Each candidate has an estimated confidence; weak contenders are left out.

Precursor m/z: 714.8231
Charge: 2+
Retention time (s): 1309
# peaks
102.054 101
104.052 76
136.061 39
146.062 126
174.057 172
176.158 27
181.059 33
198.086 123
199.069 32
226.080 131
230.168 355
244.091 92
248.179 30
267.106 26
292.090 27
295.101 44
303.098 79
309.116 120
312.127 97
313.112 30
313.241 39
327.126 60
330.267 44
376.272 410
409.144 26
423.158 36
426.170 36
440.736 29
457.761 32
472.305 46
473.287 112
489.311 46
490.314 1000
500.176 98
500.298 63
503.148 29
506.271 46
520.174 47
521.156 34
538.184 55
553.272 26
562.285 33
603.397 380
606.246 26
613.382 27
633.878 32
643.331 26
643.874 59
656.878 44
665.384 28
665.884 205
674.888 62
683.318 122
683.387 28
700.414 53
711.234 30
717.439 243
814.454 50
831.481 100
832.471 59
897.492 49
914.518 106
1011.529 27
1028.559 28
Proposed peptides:
1. (+42.01)-MENT(+79.97)NNINK(+229.16) - 0.99
Modifications: acetylation on the N-terminus, phosphorylation on T4 and a TMT 6/10/11-plex tag on K9; Chemical formula: C52[13C]4H95N15[15N]O23PS; Calculated monoisotopic mass: 1427.6319 Da; Matched intensity: 64%; Bonds covered: 7 of 8; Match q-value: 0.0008; Precursor neutral mass: 1427.632 Da; Stretches of unproven order: N3-T4
Explained peaks:
102.05,immonium E
104.05,immonium M
146.06,a1
174.06,b1
226.08,internal EN-H2O
230.17,tag ion
244.09,internal EN
303.10,b2
376.27,y1
457.76,y6-H3PO4^2
472.31,y2-H2O
473.29,y2-NH3
490.31,y2
500.18,b4-H3PO4
603.40,y3
700.41,y4-NH3
717.44,y4
814.45,y5-NH3
831.48,y5
914.52,y6-H3PO4
1028.56,y7-H3PO4

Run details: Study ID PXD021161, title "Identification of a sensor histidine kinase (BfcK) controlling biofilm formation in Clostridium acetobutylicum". The sample derives from Clostridium acetobutylicum. Sample conditions: medium: P2 fermentation medium. enzyme=trypsin. The instrument was Q Exactive, and the fragmentation method was HCD.